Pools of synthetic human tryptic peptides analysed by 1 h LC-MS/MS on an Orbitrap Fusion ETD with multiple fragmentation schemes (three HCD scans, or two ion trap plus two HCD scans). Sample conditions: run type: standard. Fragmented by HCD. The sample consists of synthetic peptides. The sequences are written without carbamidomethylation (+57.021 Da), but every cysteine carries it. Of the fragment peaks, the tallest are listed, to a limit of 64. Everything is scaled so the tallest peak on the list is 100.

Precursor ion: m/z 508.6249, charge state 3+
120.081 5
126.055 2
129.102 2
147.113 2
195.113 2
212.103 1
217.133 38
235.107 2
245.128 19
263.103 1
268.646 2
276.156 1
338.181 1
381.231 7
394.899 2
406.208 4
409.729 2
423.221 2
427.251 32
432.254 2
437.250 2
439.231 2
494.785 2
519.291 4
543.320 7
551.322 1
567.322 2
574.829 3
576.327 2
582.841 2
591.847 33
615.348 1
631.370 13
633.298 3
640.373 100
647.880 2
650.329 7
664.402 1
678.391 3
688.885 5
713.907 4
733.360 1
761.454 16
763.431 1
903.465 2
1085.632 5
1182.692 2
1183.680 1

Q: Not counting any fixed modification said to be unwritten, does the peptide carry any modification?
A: Negative.

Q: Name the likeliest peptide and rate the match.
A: PFPPPNIPIKFEK [very strong, 99%]

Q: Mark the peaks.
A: y1 (147.113), y2 (276.156), y3 (423.221), y4 (551.322), y5 (664.402), y6 (761.454), y6^2 (381.231), y9 (1085.632), y9^2 (543.320), y10 (1182.692), y10^2 (591.847), y10^3 (394.899), y11^2 (640.373), y11^3 (427.251), y12^2 (713.907), b2 (245.128), b4 (439.231), b6 (650.329), y1-18 (129.102), y10-18^2 (582.841), y11-18^2 (631.370), b6-17 (633.298), a2 (217.133), int(PP) (195.113), int(PN) (212.103), int(PPPN) (406.208), int(PPPNI) (519.291), int(PIKFE) (615.348), immonium F (120.081)
Apparently also in the isolation window: FDLNRSLGIAVYR (3+), giving b2 (263.103), y2 (338.181), y3 (437.250), y6 (678.391), b6 (733.360), b8 (903.465)